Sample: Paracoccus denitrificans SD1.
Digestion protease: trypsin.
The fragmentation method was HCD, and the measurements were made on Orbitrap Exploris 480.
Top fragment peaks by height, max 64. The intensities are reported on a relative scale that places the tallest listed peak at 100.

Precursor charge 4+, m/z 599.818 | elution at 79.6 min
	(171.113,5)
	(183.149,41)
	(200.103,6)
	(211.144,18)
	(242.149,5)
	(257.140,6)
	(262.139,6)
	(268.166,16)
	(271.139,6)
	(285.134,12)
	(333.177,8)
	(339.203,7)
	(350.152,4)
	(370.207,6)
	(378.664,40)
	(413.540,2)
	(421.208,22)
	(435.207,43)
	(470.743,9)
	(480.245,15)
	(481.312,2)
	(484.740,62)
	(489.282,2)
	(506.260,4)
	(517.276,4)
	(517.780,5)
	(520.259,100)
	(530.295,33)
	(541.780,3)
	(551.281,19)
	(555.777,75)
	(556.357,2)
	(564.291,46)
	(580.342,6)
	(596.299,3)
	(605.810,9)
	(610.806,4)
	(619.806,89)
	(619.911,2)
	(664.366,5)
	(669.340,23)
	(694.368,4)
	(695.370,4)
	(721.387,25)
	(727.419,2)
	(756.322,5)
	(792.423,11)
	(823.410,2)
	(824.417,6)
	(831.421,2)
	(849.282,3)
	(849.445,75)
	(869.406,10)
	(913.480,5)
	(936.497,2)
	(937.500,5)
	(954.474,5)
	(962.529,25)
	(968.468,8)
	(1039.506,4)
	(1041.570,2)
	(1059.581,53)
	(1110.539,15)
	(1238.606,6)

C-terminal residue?
Lysine, written K.

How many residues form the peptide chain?
Residues: 24.

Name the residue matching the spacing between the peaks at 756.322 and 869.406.
Between the peaks lies a gap of 113.084, matching leucine or isoleucine (L/I), for which the residue mass is 113.084.

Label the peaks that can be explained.
262.139 y2, 333.177 y3, 480.245 y4, 551.281 y5, 664.366 y6, 721.387 y7, 792.423 y8, 849.445 y9, 962.529 y10, 1059.581 y11, 530.295 y11^2, 285.134 b2, 350.152 b6^2, 756.322 b7, 378.664 b7^2, 869.406 b8, 435.207 b8^2, 968.468 b9, 484.740 b9^2, 1039.506 b10, 520.259 b10^2, 1110.539 b11, 555.777 b11^2, 1238.606 b12, 619.806 b12^2, 413.540 b12^3, 669.340 b13^2, 1041.570 y11-H2O, 610.806 b12-H2O^2, 257.140 a2, 171.113 int(GI), 183.149 int(PL-CO), 200.103 int(AQ), 211.144 int(PL), 242.149 int(VAA), 268.166 int(PLG), 271.139 int(AAQ), 339.203 int(PLGA), 370.207 int(VAAQ)

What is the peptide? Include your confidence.
HFYGGHGIVAAQVPLGAGLAFADK, 0.99

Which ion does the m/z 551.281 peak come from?
At m/z 551.281: y5, corresponding to the last 5 residues (AFADK), charge 1+.

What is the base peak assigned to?
The signal at m/z 520.259 corresponds to b10^2, namely the first 10 residues (HFYGGHGIVA), charge 2+.